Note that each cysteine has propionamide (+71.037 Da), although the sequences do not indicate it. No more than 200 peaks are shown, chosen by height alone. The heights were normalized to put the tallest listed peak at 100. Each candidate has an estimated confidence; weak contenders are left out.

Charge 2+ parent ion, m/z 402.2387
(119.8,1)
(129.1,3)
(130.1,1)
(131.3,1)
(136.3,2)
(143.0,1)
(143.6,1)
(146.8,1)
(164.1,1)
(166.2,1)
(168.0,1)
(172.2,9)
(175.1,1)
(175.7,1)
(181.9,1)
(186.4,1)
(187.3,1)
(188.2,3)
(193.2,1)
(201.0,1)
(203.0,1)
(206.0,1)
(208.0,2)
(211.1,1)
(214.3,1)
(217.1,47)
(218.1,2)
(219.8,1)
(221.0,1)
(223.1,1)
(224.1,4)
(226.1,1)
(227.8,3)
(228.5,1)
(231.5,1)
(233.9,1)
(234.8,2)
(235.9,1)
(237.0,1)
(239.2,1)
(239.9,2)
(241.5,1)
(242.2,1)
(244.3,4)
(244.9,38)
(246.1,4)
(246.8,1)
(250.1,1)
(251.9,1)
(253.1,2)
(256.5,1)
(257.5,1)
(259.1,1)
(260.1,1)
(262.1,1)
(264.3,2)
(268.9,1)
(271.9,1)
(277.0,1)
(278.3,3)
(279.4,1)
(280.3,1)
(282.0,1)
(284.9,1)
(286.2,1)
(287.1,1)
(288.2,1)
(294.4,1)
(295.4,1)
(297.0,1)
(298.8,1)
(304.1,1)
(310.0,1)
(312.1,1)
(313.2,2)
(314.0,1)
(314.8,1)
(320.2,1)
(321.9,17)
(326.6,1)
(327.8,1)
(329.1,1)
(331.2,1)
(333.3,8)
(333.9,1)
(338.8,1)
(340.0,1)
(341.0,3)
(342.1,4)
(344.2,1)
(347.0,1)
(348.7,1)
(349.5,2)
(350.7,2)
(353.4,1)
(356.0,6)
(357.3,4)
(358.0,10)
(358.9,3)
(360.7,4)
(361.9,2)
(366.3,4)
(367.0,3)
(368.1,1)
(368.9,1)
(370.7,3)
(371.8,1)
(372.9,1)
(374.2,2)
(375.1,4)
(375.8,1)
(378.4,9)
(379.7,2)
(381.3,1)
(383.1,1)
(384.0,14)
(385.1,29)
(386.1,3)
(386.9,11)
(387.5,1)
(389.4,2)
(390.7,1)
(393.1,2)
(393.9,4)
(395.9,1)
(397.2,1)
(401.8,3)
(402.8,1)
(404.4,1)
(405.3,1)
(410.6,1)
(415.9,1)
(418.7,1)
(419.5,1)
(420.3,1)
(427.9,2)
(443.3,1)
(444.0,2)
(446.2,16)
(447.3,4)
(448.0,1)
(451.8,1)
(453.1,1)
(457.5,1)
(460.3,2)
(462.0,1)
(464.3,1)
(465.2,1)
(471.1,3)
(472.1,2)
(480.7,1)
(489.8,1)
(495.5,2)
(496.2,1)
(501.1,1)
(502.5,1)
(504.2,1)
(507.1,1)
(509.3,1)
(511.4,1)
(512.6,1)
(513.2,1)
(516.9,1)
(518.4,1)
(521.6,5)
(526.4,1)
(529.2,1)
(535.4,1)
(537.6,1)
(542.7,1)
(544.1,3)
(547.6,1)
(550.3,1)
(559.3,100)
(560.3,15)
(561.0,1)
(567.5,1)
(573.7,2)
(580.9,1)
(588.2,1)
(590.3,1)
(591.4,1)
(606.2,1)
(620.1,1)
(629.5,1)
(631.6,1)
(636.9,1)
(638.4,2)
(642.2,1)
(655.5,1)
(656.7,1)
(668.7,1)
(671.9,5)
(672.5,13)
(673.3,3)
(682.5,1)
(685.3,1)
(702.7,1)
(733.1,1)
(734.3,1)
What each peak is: 129.1 y1-H2O, 217.1 a2, 244.9 b2, 333.3 y3, 358.0 b3, 358.9 b3 isotope, 446.2 y4, 447.3 y4 isotope, 559.3 y5, 560.3 y5 isotope, 672.5 y6
Possible peptides:
  MIIIGEK - fairly high, 90%
Modified residues: none; Calculated monoisotopic mass: 802.4623 Da; Explained intensity: 45%; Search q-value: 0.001; Residues whose order the peaks leave open: G5-K7

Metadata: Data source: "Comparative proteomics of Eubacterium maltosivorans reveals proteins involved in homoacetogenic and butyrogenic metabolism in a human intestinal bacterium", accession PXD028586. The origin of the sample is Eubacterium maltosivorans. Eubacterium maltosivorans, a human intestinal acetogen, was grown on lactate plus acetate, on H2/CO2, or on glucose to find proteins involved in lactate use and in the Wood-Ljungdahl pathway. Cell proteomes from each growth condition (three biological replicates each) were compared. Sample details: material: cells; time: late exponential phase. The proteins were cleaved with trypsin. Spectra from LTQ Orbitrap, fragmentation method CID. Expect fragment mass errors of up to 0.5 m/z.